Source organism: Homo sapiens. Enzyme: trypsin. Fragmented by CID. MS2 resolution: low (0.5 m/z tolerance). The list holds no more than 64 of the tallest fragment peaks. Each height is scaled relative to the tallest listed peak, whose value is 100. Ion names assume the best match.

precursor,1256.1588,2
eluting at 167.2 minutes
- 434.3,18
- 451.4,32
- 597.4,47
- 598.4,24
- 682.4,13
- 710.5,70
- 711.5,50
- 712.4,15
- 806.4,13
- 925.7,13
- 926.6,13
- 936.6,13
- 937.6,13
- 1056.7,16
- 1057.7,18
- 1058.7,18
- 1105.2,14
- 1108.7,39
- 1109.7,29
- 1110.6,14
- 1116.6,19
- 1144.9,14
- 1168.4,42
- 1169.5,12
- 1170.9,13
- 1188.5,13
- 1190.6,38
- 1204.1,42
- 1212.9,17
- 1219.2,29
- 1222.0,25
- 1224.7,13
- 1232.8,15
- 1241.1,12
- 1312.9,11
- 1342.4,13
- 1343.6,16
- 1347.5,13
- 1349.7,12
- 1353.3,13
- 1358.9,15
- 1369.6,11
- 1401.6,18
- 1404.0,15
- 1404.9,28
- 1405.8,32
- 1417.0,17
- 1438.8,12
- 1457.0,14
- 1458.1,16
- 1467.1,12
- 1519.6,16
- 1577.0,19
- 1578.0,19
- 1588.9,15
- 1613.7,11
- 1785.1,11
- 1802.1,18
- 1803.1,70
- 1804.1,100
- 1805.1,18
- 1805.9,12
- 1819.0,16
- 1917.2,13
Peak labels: y1 451.4, y5 925.7, y6 1056.7, y13 1802.1, b1 434.3, b2 597.4, b3 710.5, b5 936.6, b7 1108.7, a3 682.4, b2+i 598.4, b7+i 1109.7
Interpretation: [TMTpro]-EYLPEGDFSIMTEMLK[TMTpro]
Est. probability: 99%
Modified residues: a TMTpro tag on the N-terminus and a TMTpro tag on K16 | Error: +3.8 ppm | Explained intensity: 24% | Cleavages seen: 8 of 15 | Measured neutral mass: 2510.303 Da | Residues whose order the peaks leave open: P4-E5, G6-D7, F8-I10, T12-L15